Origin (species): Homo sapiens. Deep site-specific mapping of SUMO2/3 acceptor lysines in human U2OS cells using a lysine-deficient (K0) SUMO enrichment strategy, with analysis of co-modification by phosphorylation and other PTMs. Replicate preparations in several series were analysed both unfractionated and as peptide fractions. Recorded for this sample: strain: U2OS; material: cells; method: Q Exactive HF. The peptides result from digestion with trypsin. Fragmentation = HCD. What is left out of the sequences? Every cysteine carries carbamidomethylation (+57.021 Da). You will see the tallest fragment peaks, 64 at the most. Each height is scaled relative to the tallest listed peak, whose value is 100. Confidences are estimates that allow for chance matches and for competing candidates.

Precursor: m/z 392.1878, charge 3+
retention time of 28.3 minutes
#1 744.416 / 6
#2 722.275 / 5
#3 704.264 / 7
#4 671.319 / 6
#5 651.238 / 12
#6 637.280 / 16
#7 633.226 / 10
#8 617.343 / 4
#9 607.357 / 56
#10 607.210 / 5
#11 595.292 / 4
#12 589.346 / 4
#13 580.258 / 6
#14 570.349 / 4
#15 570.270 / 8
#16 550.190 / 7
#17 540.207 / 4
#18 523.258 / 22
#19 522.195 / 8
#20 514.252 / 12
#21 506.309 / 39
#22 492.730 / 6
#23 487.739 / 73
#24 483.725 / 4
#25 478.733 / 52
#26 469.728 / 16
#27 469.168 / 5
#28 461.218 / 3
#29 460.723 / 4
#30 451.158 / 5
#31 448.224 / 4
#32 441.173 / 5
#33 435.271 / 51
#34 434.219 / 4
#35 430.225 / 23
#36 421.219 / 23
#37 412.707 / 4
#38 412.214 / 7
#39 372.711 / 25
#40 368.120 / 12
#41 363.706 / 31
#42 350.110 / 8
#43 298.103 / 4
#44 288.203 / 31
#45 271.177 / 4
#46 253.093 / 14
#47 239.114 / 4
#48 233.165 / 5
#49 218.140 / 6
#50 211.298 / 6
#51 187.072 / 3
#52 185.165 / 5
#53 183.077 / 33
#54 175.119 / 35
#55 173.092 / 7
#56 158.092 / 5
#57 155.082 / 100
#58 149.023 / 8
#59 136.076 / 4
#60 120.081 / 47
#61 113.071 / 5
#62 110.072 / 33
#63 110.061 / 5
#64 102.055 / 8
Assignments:
mz,ion
175.119,y1
288.203,y2
435.271,y3
218.140,y3^2
506.309,y4
607.357,y5
744.416,y6
372.711,y6^2
430.225,y7^2
487.739,y8^2
523.258,y9^2
158.092,y1-NH3
271.177,y2-NH3
589.346,y5-H2O
363.706,y6-H2O^2
421.219,y7-H2O^2
478.733,y8-H2O^2
514.252,y9-H2O^2
183.077,b2-H2O
298.103,b3-H2O
550.190,b5-H2O
651.238,b6-H2O
722.275,b7-H2O
102.055,a1
173.092,a2
187.072,int. AD
239.114,int. HT
253.093,int. N[+0.9840]H
368.120,int. DN[+0.9840]H
469.168,int. DN[+0.9840]HT
110.072,imm(H)
120.081,imm(F)
Rank 1: EADN[+0.9840]HTAFIR (secure, 99%)
Chemical formula: C50H75N15O18; Calculated monoisotopic mass: 1173.5415 Da; Precursor mass error: +0.1 ppm; Cleavages seen: 9 of 9; Protein match: Transmembrane protein 131 (TMEM131, Q92545); Observed mass: 1173.542 Da; Order not fixed by the main ion series: none